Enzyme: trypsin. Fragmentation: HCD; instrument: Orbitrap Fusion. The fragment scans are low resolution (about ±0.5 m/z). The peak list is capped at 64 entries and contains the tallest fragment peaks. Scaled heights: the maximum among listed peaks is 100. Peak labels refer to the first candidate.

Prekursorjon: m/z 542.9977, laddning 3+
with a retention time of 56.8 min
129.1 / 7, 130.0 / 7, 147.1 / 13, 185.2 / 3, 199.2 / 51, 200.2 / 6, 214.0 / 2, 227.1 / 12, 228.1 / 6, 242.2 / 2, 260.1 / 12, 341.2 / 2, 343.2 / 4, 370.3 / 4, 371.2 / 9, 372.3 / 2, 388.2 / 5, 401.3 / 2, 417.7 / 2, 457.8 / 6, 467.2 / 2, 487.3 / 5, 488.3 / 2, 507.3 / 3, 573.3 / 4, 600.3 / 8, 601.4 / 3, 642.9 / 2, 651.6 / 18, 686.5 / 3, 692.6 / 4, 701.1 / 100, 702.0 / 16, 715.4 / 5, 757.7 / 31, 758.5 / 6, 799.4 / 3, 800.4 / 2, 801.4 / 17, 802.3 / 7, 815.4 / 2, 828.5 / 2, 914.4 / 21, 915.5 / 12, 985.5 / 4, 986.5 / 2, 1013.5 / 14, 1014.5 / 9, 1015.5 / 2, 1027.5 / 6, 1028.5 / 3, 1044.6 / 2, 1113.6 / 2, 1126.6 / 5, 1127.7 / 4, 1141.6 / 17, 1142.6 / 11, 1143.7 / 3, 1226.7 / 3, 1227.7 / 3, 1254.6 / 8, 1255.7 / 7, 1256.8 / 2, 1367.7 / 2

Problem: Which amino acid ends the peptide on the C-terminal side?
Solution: It is lysine (K).

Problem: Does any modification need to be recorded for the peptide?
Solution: No modification to report.

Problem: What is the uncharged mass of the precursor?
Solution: A neutral mass of 1625.971 Da follows from (m/z − 1.00728) × 3.

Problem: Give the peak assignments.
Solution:
  147.1 y1 +K
  260.1 y2 +I
  388.2 y3 +Q
  487.3 y4 +V
  600.3 y5 +L
  715.4 y6 +D
  828.5 y7 +I
  1044.6 y9 +SE
  651.6 y11++ +TR
  701.1 y12++ +V
  757.7 y13++ +I
  227.1 b2 +II
  799.4 b7
  1027.5 b9 +ID
  1367.7 b12 +LVQ
  129.1 y1-H2O
  130.0 y1-NH3
  242.2 y2-H2O
  370.3 y3-H2O
  371.2 y3-NH3
  199.2 a2
  372.3 y3-NH3 13C
  488.3 y4 13C
  601.4 y5 13C
  800.4 b7 13C
  1028.5 b9 13C

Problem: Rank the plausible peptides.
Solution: IIVTRSEIDLVQIK
Match probability: 99%

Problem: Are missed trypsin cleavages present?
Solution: 1; cleavage was missed after R5.